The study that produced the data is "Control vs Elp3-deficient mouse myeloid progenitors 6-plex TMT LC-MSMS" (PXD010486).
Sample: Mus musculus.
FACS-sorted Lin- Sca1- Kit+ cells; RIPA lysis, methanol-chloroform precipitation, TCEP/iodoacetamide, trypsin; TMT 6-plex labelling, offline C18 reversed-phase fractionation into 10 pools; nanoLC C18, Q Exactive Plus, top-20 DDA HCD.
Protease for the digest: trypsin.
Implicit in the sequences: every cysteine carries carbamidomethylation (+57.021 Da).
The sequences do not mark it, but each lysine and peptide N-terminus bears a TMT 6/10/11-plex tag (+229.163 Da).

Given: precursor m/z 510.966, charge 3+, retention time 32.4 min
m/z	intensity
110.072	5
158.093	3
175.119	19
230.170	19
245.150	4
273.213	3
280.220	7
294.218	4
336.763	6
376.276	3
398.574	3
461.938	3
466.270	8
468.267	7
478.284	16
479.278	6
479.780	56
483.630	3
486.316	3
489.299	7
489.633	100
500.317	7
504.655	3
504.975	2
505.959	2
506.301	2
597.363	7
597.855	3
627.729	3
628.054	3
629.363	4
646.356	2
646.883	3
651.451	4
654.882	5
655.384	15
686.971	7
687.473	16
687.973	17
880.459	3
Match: KLM[+15.9949]SEHGVR
Confidence in the match: probable
Other candidates: nothing close
Formula: C60[13C]8H117N17[15N]2O18S; Monoisotopic mass: 1529.8754 Da; Matched intensity: 42%; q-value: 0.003; Source protein: Succinate--CoA ligase [GDP-forming] subunit beta, mitochondrial (Suclg2, Q9Z2I8); Species: Mus musculus; Observed mass: 1529.876 Da
Peak annotations:
mz,ion
175.119,y1
468.267,y4
294.218,b1++
629.363,b7++
158.093,y1-NH3
880.459,y8-CH4SO
489.633,p-CH4SO+++
110.072,imm H
230.170,intact tag